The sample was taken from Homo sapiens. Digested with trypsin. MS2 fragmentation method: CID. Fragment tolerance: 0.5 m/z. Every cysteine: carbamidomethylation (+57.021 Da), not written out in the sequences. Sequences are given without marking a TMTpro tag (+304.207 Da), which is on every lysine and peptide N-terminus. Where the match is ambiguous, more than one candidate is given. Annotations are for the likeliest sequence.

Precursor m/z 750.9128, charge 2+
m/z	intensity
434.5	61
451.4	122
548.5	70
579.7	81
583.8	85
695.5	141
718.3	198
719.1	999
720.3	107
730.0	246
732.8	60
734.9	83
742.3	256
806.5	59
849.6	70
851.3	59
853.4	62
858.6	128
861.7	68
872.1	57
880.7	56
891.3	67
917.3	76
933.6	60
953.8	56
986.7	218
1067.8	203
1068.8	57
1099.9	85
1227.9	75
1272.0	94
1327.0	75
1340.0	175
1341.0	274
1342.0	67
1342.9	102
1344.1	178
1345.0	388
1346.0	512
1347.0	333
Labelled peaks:
m/z 806.5: y6
m/z 953.8: y7 +F
m/z 1067.8: y8 +N
m/z 434.5: b1 +E
m/z 548.5: b2 +N
m/z 695.5: b3 +F
m/z 858.6: b4 +Y
m/z 986.7: b5 +Q
m/z 1099.9: b6 +L
m/z 1227.9: b7 +Q
m/z 1327.0: b8 +V
m/z 742.3: precursor-H2O++
m/z 1068.8: y8 iso1
Possible sequences: {"ENFYQLQVR": "very strong, 99%"}
Calculated monoisotopic mass: 1499.8057 Da
Mass error: +3.5 ppm
Intensity explained: 24%
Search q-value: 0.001
Taxon: Homo sapiens
Precursor neutral mass: 1499.811 Da